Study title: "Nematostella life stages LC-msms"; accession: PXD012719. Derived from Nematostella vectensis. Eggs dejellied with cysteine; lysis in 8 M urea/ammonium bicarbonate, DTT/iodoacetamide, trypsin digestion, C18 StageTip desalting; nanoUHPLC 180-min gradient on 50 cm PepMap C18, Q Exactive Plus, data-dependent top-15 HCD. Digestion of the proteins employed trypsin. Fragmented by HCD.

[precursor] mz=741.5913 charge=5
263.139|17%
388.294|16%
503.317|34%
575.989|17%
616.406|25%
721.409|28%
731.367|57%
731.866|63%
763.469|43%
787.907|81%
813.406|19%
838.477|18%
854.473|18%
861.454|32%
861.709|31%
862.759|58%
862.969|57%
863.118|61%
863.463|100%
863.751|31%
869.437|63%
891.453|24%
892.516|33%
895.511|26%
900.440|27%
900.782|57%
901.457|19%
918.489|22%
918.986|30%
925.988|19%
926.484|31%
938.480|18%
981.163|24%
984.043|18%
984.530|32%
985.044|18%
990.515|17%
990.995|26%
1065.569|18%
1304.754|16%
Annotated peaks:
388.294 y3+
503.317 y4+
616.406 y5+
763.469 y6+
892.516 y7+
1304.754 y11+
721.409 y12++
862.969 y14++
984.043 y16++
1065.569 y17++
263.139 b2+
731.367 b14++
787.907 b15++
869.437 b16++
925.988 b17++
990.515 b18++
862.759 b23+++
900.440 b24+++
981.163 b26+++
854.473 y14-NH3++
918.489 y15-H2O++
918.986 y15-NH3++
731.866 b14++ isotope
863.463 y14++ isotope
900.782 b24+++ isotope
926.484 b17++ isotope
Sequence: YVDQGGNKRPGAFAIYLEPWHADILEFLDLKK - 0.90
Formula: C174H259N43O47
Intensity explained: 72%
Species: Nematostella vectensis
Observed mass: 3702.920 Da